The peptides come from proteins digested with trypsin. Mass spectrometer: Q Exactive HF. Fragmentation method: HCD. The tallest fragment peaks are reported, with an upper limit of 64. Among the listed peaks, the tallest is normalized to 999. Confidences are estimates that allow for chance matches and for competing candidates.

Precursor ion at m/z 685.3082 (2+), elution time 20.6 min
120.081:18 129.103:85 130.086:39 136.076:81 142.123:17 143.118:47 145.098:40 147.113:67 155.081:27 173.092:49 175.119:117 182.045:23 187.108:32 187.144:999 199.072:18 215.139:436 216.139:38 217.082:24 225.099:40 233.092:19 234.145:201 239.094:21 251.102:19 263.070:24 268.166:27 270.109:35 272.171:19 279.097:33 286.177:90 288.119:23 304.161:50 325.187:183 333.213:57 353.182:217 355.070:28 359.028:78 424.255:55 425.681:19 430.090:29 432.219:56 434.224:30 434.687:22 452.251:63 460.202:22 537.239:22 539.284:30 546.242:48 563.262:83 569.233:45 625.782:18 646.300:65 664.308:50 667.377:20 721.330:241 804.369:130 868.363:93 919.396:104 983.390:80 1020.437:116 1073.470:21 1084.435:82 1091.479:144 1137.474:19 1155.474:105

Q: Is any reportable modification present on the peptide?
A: Yes, modified as follows: oxidation on M6.

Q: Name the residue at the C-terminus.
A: Arginine (R).

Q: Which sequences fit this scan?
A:
1. TLATDM(ox)GTMQER | 99%

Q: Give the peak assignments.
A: int AT-CO = 145.098; int AT-H2O = 155.081; int AT = 173.092; y_1 = 175.119; a_2 = 187.144; int TD-H2O = 199.072; b_2 = 215.139; int TD = 217.082; int DM(ox) = 263.070; b_3-H2O = 268.166; int ATD-H2O = 270.109; b_3 = 286.177; int ATD = 288.119; y_2 = 304.161; y_7-H2O^2 = 425.681; y_3 = 432.219; y_7^2 = 434.687; y_4 = 563.262; y_10-H2O^2 = 569.233; y_11-H2O^2 = 625.782; y_5-H2O = 646.300; y_5 = 664.308; y_6 = 721.330; y_7-CH4SO = 804.369; y_7 = 868.363; y_8-CH4SO = 919.396; y_8 = 983.390; y_9-CH4SO = 1020.437; y_9 = 1084.435; y_10-CH4SO = 1091.479; y_10-H2O = 1137.474; y_10 = 1155.474

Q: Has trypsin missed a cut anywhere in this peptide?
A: Missed cleavages: none.

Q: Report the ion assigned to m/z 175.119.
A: Assignment for m/z 175.119: y_1, i.e. the last residue (R), charge 1+.

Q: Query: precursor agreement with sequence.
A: The computed m/z is 685.3080; the error is therefore +0.4 ppm.

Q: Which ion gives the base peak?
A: That peak, m/z 187.144, is a_2: the first 2 residues (TL), charge 1+, minus CO.